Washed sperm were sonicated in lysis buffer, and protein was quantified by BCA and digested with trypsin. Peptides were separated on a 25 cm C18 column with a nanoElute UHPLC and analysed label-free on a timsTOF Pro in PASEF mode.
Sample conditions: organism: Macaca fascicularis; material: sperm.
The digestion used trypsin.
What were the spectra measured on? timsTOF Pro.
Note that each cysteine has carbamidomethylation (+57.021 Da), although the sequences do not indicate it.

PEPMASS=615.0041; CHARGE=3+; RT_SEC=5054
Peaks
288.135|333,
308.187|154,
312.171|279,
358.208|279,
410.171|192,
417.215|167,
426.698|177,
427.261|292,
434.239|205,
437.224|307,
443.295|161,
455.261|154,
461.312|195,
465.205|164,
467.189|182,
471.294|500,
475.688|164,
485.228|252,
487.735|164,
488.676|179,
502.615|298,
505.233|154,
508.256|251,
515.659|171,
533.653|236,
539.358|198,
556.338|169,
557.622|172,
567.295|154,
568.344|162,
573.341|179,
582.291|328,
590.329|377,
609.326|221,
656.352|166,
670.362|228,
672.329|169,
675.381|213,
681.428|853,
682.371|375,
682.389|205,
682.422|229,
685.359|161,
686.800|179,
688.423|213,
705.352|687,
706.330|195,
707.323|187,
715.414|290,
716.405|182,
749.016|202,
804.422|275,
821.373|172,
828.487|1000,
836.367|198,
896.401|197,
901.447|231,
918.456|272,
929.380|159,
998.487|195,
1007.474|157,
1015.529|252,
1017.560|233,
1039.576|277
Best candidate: IPIFPLFPNVDGVVMGK
How sure: very strong
Modifications: none
Elemental formula: C89H139N19O21S
Backbone bonds with an ion: 9 of 16
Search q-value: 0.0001
Neutral mass: 1841.990 Da
Stretches of unproven order: I1-F4, G12-V13, V14-K17
Fragment annotation: b7 828.487, b6 681.428, y7 705.352, b4 471.294, y6 590.329, internal VMG 288.135, internal PIFPLF 715.414, internal PIF 358.208, b9 1039.576, y8 804.422, y9 918.456, y10 1015.529, y10²⁺ 508.256, y9-NH3 901.447, p-NH3³⁺ 609.326, y4 434.239, y10-NH3 998.487, y4-NH3 417.215, b5 568.344, a4 443.295, internal PIFP 455.261